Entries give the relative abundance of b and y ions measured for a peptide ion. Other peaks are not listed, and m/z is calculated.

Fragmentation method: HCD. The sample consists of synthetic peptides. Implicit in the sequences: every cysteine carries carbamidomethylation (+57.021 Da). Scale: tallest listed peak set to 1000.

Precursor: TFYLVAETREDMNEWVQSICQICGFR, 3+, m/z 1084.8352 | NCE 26
175.119[433] "y1";
249.123[327] "b2";
322.187[59] "y2";
379.209[383] "y3";
412.187[455] "b3";
525.271[294] "b4";
539.240[586] "y4";
624.339[197] "b5";
634.797[63] "y10²⁺";
652.324[274] "y5";
684.332[87] "y11²⁺";
780.382[319] "y6";
824.419[99] "b7";
850.385[338] "b14²⁺";
940.413[1000] "y7";
943.425[196] "b15²⁺";
1053.497[276] "y8";
1081.568[101] "b9";
1140.529[625] "y9";
1268.587[568] "y10";
1367.656[174] "y11";
1699.763[296] "b14"

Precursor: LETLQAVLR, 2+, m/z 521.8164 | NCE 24
175.119[114] "y1";
243.134[769] "b2";
288.203[101] "y2";
293.687[24] "y5²⁺";
344.182[257] "b3";
387.271[97] "y3";
400.753[191] "y7²⁺";
457.266[90] "b4";
458.309[321] "y4";
465.274[79] "y8²⁺";
585.324[98] "b5";
586.367[501] "y5";
656.361[61] "b6";
699.451[217] "y6";
755.430[34] "b7";
800.499[1000] "y7";
868.514[33] "b8";
929.541[128] "y8"

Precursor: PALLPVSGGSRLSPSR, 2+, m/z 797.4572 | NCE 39
169.097[1000] "b2";
175.119[374] "y1";
282.181[996] "b3";
359.204[54] "y3";
395.265[125] "b4";
559.320[55] "y5";
600.328[244] "y12²⁺";
656.870[79] "y13²⁺";
713.412[71] "y14²⁺";
1199.649[258] "y12"

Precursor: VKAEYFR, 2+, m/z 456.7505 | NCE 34
175.119[143] "y1";
228.171[64] "b2";
299.208[20] "b3";
322.187[30] "y2";
407.216[283] "y6²⁺";
485.251[125] "y3";
614.293[158] "y4";
685.330[1000] "y5";
813.425[87] "y6"

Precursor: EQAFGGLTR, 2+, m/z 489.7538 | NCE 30
175.119[163] "y1";
258.108[126] "b2";
276.167[58] "y2";
325.685[58] "y6²⁺";
329.146[46] "b3";
389.251[54] "y3";
446.272[155] "y4";
503.294[1000] "y5";
650.362[550] "y6";
721.399[725] "y7"

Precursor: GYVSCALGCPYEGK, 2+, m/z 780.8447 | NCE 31
147.113[22] "y1";
204.134[249] "y2";
221.092[599] "b2";
320.160[233] "b3";
333.177[154] "y3";
407.193[114] "b4";
496.240[67] "y4";
567.223[17] "b5";
577.752[45] "y10²⁺";
593.293[910] "y5";
621.268[17] "y11²⁺";
638.260[70] "b6";
751.344[45] "b7";
753.324[198] "y6";
810.345[1000] "y7";
923.429[559] "y8";
994.466[518] "y9";
1154.497[274] "y10";
1241.529[647] "y11";
1340.597[67] "y12"

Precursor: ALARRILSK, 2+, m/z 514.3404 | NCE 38
147.113[1000] "y1";
185.128[412] "b2";
234.145[640] "y2";
284.688[511] "b5²⁺";
347.229[163] "y3";
397.772[373] "b7²⁺";
441.288[435] "b8²⁺"

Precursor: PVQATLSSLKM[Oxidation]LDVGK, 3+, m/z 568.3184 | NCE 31
147.113[375] "y1";
197.128[820] "b2";
204.134[649] "y2";
303.203[945] "y3";
325.187[443] "b3";
396.224[257] "b4";
403.726[47] "y7²⁺";
418.230[122] "y4";
497.272[193] "b5";
531.314[128] "y5";
603.842[68] "y11²⁺";
654.366[299] "y12²⁺";
678.349[253] "y6";
689.884[731] "y13²⁺";
697.388[47] "b7";
700.876[192] "b13²⁺";
753.913[1000] "y14²⁺";
803.448[547] "y15²⁺";
806.444[164] "y7";
919.528[66] "y8";
1006.560[202] "y9";
1093.592[339] "y10";
1206.676[63] "y11";
1307.724[61] "y12"

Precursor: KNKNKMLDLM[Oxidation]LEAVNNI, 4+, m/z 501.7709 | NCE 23
132.102[1000] "y1";
246.145[65] "y2";
360.188[32] "y3";
362.543[14] "b9³⁺";
371.240[55] "b3";
411.555[335] "b10³⁺";
449.249[79] "b11³⁺";
459.256[19] "y4";
486.768[100] "b8²⁺";
492.263[309] "b12³⁺";
515.942[198] "b13³⁺";
543.310[245] "b9²⁺";
548.965[47] "b14³⁺";
586.980[67] "b15³⁺";
616.828[501] "b10²⁺";
624.994[163] "b16³⁺";
625.994[44] "y16³⁺";
673.370[227] "b11²⁺";
737.891[157] "b12²⁺";
773.410[405] "b13²⁺";
822.944[210] "b14²⁺";
879.966[160] "b15²⁺"

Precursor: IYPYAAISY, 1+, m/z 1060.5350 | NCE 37
182.081[232] "y1";
269.113[519] "y2";
277.155[1000] "b2";
374.207[409] "b3";
382.197[40] "y3";
537.271[67] "b4";
608.308[95] "b5";
679.345[146] "b6";
784.388[45] "y7"

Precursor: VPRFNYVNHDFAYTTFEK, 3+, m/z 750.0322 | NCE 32
147.113[406] "y1";
276.155[229] "y2";
389.206[33] "b6²⁺";
423.224[230] "y3";
524.271[107] "y4";
564.291[205] "b9²⁺";
614.341[134] "b5";
621.804[1000] "b10²⁺";
625.319[182] "y5";
629.791[197] "y10²⁺";
686.812[138] "y11²⁺";
695.339[460] "b11²⁺";
730.857[700] "b12²⁺";
777.404[372] "b6";
788.383[163] "y6";
812.389[280] "b13²⁺";
859.420[212] "y7";
862.913[64] "b14²⁺";
876.473[386] "b7";
913.436[47] "b15²⁺";
990.516[810] "b8";
1006.488[322] "y8";
1121.515[333] "y9";
1242.601[66] "b10";
1258.574[71] "y10"

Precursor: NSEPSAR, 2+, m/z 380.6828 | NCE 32
175.119[178] "y1";
202.082[104] "b2";
215.624[133] "y4²⁺";
246.156[32] "y2";
331.125[35] "b3";
333.188[121] "y3";
430.241[1000] "y4";
559.283[116] "y5";
646.315[102] "y6"